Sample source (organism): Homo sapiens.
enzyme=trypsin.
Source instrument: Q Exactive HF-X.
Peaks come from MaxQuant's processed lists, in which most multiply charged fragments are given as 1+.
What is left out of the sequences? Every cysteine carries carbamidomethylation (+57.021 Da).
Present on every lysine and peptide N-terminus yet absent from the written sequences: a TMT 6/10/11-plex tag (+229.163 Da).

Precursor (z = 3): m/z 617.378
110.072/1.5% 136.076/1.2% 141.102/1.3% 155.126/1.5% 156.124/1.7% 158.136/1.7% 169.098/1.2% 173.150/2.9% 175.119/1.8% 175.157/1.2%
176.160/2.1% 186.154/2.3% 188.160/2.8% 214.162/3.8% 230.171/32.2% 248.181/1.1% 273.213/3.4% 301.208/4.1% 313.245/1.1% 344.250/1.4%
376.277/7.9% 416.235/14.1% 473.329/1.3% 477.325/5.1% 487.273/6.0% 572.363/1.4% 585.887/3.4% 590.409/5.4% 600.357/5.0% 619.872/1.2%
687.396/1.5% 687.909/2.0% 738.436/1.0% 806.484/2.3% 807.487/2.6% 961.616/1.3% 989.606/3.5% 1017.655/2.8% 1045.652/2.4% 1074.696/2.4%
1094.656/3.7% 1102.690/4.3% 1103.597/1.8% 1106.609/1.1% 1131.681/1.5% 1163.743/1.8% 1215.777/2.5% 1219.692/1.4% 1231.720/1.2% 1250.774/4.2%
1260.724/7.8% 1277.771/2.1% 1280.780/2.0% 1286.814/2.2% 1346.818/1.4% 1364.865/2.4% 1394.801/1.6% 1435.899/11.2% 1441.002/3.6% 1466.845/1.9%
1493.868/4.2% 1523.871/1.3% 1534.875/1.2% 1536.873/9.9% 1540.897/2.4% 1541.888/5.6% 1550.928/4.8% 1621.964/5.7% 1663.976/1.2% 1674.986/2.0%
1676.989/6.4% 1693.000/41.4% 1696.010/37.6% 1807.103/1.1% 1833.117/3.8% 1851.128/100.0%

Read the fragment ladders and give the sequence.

The precursor has m/z 617.378 and charge 3+, which gives a neutral mass of 1849.112 Da.

The y series is read from the C-terminus and starts from water plus a proton (19.018):
y1 376.277: +357.259 = K(+229.16)
y2 477.325: +101.048 = T
y3 590.409: +113.084 = L/I
y5 806.484: +216.075 = a gap that may be D + T, or E + S (this step gives no order)
y6 1163.743: +357.259 = K(+229.16)
y7 1250.774: +87.031 = S
From the end of the y ladder to the whole peptide (MH+): 599.35 = a gap that this step does not resolve

Beginning at a proton (1.007), read the b ions from the N-terminus:
b1 301.208: +300.201 = A with the terminal +229.16
b2 416.235: +115.027 = D
b3 487.273: +71.038 = A
b4 600.357: +113.084 = L/I
b5 687.396: +87.039 = S
b7 1131.681: +444.285 = a gap that may be K(+229.16) + S (this step gives no order)
b8 1260.724: +129.043 = E
From the last b ion to the whole peptide (MH+, less water): 571.38 = a gap that this step does not resolve

The complement of y 806.484 lies 87.04 from b 1131.681: S

With a calculated mass of 1849.113 Da, ADAISKSELTK is the matched peptide. Caveat: nothing in these steps tells L from I.

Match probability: 99%
What each peak is:
y1 +K	376.277
y2 +T	477.325
y3 +L	590.409
y5 +SE	806.484
y6 +K	1163.743
y7 +S	1250.774
b1 +A	301.208
b2 +D	416.235
b3 +A	487.273
b4 +I	600.357
b5 +S	687.396
b7 +KS	1131.681
b8 +E	1260.724
a1	273.213
a4	572.363
tag ion	230.171